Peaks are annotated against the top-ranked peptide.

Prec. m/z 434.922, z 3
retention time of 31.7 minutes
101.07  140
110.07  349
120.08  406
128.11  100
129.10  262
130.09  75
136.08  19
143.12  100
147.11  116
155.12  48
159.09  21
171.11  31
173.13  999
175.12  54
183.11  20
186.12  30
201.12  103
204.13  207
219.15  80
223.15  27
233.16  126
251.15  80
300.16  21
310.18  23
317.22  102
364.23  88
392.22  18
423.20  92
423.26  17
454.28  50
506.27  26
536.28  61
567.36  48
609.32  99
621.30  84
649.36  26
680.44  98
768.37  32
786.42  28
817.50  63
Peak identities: 147.11 = y1 +K | 204.13 = y2 +G | 317.22 = y3 +L | 454.28 = y4 +H | 567.36 = y5 +I | 680.44 = y6 +I | 817.50 = y7 +H | 201.12 = b2 +TV | 129.10 = y1-H2O | 130.09 = y1-NH3 | 186.12 = y2-H2O | 183.11 = b2-H2O | 173.13 = a2 | 143.12 = GI-CO internal | 171.11 = GI internal | 223.15 = IH-CO internal | 251.15 = IH internal | 364.23 = IHI internal | 423.20 = DGIH internal | 110.07 = immonium H
Matches:
* TVDGIHIIHLGK - 99%
Elemental formula: C59H99N17O16
Monoisotopic mass: 1301.7456 Da
Bond coverage: 8 of 11
Neutral mass: 1301.744 Da
Order taken from the database: T1-V2, D3-I5

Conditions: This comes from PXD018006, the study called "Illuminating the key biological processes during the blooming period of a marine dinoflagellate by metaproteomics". The analysed material came from Prorocentrum donghaiense. Sample conditions: material: cells (field phytoplankton); setting: coastal sea, dinoflagellate bloom area; extract: tryptic peptides, high-pH reversed-phase fraction. Proteolysis was carried out with trypsin. Fragment spectra were generated by HCD and measured on Q Exactive HF.